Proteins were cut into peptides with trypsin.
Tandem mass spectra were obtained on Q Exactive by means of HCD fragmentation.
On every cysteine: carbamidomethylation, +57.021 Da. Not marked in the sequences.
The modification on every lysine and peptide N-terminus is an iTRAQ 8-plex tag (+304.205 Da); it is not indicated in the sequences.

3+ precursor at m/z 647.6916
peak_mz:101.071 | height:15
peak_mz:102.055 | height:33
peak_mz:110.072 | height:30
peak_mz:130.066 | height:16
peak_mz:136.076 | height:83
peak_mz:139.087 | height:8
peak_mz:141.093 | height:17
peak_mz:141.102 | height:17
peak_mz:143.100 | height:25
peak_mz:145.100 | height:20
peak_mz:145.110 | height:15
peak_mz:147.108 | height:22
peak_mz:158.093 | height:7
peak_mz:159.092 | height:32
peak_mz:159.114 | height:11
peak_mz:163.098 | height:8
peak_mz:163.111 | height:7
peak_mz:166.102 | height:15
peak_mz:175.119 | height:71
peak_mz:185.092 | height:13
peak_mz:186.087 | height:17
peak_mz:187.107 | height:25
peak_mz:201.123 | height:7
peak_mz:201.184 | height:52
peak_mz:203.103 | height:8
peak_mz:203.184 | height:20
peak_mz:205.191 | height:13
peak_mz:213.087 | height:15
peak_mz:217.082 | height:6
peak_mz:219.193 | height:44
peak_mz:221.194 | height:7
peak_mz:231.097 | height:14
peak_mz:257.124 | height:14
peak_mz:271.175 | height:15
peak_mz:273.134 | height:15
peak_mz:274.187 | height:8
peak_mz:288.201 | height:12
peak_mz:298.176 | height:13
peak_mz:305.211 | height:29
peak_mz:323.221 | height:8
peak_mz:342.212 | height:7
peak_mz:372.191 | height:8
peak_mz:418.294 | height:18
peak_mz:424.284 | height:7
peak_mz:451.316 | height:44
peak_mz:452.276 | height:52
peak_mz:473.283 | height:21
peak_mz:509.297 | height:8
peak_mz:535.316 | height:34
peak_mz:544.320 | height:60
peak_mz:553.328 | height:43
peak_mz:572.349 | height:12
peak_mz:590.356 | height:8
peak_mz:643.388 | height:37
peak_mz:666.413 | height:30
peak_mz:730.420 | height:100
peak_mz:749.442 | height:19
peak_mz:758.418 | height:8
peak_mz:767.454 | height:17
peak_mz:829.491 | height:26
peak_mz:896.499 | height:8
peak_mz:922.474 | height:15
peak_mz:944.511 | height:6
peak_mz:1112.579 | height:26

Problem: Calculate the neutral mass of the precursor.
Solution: Neutral mass: 1940.053 Da; formula: (m/z − 1.00728) × 3.

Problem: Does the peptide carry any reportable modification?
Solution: None.

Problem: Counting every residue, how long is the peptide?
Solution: Length: 15 residues.

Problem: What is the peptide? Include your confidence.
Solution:
#1 FTLTETDVSVANALR, probability 0.99

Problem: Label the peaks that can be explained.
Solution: imm E at 102.055, y_1-NH3 at 158.093, internal VS-CO at 159.114, y_1 at 175.119, internal AN at 186.087, internal VS at 187.107, internal TE-CO at 203.103, internal TE-H2O at 213.087, internal TD at 217.082, internal TE at 231.097, internal ANA at 257.124, y_2-NH3 at 271.175, y_2 at 288.201, tag ion at 305.211, y_3-NH3 at 342.212, internal SVAN at 372.191, a_1 at 424.284, b_1 at 452.276, y_4 at 473.283, b_2-H2O at 535.316, y_5 at 544.320, b_2 at 553.328, y_6 at 643.388, b_3 at 666.413, y_7 at 730.420, b_4-H2O at 749.442, b_4 at 767.454, y_8 at 829.491, b_5 at 896.499, y_9 at 944.511, b_7 at 1112.579

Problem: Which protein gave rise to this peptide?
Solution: DNA-directed RNA polymerase RpoA/D/Rpb3-type domain-containing protein (PCOR1329_LOCUS59717, A0ABN9VRD2, Prorocentrum cordatum), residues 40 to 54.